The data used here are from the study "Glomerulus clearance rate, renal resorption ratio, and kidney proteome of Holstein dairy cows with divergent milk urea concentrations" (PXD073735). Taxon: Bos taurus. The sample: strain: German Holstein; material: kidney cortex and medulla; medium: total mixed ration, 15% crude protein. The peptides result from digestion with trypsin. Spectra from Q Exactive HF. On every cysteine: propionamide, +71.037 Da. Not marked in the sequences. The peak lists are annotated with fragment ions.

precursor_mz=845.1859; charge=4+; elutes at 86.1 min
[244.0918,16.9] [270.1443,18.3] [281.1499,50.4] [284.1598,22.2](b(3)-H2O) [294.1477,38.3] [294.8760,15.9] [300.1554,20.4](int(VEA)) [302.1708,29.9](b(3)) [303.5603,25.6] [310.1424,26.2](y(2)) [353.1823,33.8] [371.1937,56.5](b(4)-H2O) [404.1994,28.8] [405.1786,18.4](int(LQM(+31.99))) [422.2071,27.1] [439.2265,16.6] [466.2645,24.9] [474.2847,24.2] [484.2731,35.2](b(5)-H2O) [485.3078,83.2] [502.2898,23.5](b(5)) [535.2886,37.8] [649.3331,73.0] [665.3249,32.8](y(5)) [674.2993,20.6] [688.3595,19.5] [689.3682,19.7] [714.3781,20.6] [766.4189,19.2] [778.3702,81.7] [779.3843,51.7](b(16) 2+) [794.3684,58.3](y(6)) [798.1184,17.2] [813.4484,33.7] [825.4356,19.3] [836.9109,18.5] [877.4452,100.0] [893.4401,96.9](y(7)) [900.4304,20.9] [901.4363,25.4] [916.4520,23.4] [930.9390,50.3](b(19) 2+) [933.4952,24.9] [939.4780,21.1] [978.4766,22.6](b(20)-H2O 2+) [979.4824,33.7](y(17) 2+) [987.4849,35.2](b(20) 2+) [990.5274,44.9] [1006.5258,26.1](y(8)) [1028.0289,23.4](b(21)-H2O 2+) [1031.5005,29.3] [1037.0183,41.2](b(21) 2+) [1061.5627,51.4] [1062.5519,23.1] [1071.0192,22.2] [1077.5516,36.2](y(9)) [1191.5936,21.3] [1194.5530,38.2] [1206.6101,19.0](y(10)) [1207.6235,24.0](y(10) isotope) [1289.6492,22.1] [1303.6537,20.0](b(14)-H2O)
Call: TLSSISTSTDAASVVHSTDLVVEAIVENLQM(+31.99)K
Certainty: uncertain
Other candidates: none
Measured neutral mass: 3376.714 Da